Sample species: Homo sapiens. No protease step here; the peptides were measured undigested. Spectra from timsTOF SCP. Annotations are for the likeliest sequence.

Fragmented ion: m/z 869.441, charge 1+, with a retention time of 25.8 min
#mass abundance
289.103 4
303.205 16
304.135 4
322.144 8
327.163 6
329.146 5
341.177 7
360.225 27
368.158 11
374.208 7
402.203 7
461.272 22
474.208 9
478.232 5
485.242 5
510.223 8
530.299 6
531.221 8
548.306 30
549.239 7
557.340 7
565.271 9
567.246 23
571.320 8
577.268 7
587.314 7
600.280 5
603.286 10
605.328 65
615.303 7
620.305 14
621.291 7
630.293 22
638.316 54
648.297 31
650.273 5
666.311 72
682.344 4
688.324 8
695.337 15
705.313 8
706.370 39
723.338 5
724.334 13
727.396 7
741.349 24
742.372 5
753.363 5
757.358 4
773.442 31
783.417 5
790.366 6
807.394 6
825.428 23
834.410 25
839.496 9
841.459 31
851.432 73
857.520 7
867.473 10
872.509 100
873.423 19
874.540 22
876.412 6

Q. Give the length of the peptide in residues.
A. A total of 9 residues.

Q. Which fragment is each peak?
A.
303.205	y3
360.225	y4
461.272	y5
548.306	y6
605.328	y7
706.370	y8
322.144	b3
510.223	b5
567.246	b6
666.311	b7
723.338	b8
530.299	y6-18
587.314	y7-18
549.239	b6-18
648.297	b7-18
705.313	b8-18
638.316	a7
695.337	a8
851.432	precursor-18

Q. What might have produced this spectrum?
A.
1) YTGSTGVGK 0.99

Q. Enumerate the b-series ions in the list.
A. b3, b5, b6, b7 and b8.

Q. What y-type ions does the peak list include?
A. y3, y4, y5, y6, y7 and y8.